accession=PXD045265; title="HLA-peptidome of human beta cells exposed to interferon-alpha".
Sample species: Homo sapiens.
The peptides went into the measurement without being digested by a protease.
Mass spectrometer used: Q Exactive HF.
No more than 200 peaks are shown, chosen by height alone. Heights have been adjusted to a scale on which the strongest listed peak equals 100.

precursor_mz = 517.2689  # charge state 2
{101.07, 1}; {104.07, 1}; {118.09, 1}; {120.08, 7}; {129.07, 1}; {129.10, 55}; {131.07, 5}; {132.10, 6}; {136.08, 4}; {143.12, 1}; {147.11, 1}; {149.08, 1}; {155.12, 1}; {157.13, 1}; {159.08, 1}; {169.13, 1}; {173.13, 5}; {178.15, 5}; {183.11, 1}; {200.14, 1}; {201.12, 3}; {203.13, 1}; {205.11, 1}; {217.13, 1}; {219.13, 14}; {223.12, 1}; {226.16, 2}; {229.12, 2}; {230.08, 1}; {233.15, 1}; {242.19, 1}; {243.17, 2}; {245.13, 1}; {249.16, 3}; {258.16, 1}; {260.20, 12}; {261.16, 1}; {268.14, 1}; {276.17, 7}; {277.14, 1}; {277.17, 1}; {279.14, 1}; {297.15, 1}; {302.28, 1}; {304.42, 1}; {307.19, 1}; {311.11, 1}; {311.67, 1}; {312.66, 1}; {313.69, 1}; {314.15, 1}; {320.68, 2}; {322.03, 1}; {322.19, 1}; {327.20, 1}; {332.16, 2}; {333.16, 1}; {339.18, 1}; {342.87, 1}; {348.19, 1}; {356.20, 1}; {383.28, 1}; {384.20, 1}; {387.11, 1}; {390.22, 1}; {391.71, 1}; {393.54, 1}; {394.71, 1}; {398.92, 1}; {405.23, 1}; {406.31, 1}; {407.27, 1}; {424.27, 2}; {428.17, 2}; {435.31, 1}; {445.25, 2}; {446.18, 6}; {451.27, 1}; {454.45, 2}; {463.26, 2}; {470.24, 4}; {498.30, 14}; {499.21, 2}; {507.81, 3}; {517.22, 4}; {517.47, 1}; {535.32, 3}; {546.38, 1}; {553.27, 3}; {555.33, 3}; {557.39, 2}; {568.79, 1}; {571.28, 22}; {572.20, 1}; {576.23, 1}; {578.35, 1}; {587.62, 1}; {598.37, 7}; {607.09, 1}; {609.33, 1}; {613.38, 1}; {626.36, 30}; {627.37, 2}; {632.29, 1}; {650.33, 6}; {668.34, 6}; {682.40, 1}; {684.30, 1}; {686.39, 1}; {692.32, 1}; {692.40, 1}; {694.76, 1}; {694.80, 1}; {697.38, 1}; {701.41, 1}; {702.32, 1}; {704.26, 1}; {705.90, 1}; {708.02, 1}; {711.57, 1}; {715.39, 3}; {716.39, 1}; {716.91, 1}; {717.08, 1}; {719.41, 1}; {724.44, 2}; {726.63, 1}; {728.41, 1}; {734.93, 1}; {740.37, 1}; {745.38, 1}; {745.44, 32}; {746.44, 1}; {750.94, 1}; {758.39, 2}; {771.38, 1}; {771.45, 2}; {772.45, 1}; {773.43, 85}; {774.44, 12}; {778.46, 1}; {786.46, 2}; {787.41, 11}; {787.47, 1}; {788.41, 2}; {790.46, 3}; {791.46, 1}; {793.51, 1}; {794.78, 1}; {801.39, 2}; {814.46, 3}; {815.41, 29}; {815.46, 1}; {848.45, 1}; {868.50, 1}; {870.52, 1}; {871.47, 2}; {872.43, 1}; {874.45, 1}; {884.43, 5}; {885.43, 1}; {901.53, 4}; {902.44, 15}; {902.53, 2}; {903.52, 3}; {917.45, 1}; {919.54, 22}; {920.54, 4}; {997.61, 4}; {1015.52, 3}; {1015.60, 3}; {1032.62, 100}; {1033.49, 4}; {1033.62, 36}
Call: RTPDTPFSL (near certain, 99%)
PTMs: none; Theoretical neutral mass: 1032.5240 Da; Precursor mass error: -0.7 ppm; Cleavages seen: 6 of 8; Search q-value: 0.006; Stretches of unproven order: R1-T2, P3-D4
Peaks accounted for:
- 120.08: immonium F
- 132.10: y1
- 201.12: y2-18
- 219.13: y2
- 258.16: b2
- 277.14: b5-18^2
- 314.15: internal-PFS-18
- 332.16: internal-PFS
- 333.16: internal-PFS isotope
- 348.19: y3-18
- 445.25: y4-18
- 463.26: y4
- 470.24: b4
- 553.27: b5-18
- 571.28: b5
- 650.33: b6-18
- 668.34: b6
- 787.41: a7
- 788.41: a7 isotope
- 815.41: b7
- 874.45: a8
- 884.43: b8-18
- 885.43: b8-18 isotope
- 902.44: b8